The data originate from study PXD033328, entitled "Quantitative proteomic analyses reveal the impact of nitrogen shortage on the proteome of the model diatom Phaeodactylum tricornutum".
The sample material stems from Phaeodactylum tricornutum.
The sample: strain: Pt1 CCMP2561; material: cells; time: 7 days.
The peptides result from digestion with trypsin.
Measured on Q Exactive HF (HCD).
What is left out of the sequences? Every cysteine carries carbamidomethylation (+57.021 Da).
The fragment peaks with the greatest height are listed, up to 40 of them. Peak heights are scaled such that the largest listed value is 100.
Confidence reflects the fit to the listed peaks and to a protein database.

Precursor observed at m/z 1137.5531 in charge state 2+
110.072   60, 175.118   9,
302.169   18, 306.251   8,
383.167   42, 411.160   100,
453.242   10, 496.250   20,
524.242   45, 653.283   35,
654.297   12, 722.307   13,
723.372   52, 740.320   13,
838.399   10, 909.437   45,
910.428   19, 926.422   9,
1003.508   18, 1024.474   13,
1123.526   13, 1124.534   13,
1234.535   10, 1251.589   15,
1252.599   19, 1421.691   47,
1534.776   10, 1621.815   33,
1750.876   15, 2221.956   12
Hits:
  DSAHLESLGIQVDADAVQYSR | confident, 99%
Protein: FAD/NAD(P)-binding domain-containing protein (PTTT1_LOCUS20566, A0A8J9TKW6) | Position in protein: 124-144 | Taxon: Phaeodactylum tricornutum | Precursor neutral mass: 2273.092 Da | Residues whose order the peaks leave open: D1-H4, A16-S20
Labelled peaks:
110.072   60 [imm H], 175.118   9 [y1],
302.169   18 [?], 306.251   8 [?],
383.167   42 [a4], 411.160   100 [b4],
453.242   10 [?], 496.250   20 [a5],
524.242   45 [b5], 653.283   35 [b6],
654.297   12 [?], 722.307   13 [b7-H2O],
723.372   52 [y6], 740.320   13 [b7],
838.399   10 [y7], 909.437   45 [y8],
910.428   19 [b9], 926.422   9 [?],
1003.508   18 [?], 1024.474   13 [y9],
1123.526   13 [y10], 1124.534   13 [y10 13C],
1234.535   10 [?], 1251.589   15 [y11],
1252.599   19 [y11 13C], 1421.691   47 [y13],
1534.776   10 [y14], 1621.815   33 [y15],
1750.876   15 [?], 2221.956   12 [?]